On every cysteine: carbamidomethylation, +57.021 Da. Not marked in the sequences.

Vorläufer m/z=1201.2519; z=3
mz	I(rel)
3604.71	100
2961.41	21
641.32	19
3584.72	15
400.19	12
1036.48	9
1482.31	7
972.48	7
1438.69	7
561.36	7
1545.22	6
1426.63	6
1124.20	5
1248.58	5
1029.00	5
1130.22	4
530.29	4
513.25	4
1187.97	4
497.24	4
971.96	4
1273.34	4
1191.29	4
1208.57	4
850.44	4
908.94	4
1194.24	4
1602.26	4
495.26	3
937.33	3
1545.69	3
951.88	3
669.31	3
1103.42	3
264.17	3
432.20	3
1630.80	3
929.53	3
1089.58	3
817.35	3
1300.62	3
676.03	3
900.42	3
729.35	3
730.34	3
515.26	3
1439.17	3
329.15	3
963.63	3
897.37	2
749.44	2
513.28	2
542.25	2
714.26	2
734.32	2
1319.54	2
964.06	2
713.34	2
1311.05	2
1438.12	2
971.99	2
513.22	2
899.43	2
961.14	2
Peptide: unidentified
Measured neutral mass: 3600.734 Da

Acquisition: Protease used: trypsin. Instrument for these spectra: Q Exactive.